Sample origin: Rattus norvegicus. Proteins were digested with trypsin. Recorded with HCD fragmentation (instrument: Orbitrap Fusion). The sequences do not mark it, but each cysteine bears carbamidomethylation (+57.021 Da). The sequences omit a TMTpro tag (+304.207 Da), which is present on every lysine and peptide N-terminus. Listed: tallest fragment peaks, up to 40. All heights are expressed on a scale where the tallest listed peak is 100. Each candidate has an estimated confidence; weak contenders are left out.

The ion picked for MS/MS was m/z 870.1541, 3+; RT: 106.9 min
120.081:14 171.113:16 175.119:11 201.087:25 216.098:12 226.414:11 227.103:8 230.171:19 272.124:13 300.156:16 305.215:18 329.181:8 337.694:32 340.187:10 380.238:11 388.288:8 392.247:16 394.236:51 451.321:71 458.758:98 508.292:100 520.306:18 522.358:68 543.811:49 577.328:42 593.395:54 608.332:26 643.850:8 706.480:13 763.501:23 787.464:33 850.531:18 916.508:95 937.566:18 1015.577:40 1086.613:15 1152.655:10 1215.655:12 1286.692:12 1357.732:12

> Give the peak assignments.
451.321 is y1, 522.358 is y2, 593.395 is y3, 706.480 is y4, 763.501 is y5, 850.531 is y6, 937.566 is y7, 1152.655 is y9, 392.247 is b1, 520.306 is b2, 577.328 is b3, 787.464 is b5, 916.508 is b6, 1015.577 is b7, 1086.613 is b8, 1215.655 is b9, 1286.692 is b10, 1357.732 is b11, 171.113 is int VA, 201.087 is int AE, 216.098 is int SQ, 272.124 is int AEA, 300.156 is int EVA, 329.181 is int AAVS, 340.187 is int PLE, 305.215 is whole tag

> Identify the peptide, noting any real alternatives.
SQGPLEVAEAAVSQSSGLAAK [99%]

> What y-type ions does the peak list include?
y1, y2, y3, y4, y5, y6, y7 and y9.

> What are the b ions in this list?
b1, b2, b3, b5, b6, b7, b8, b9, b10 and b11.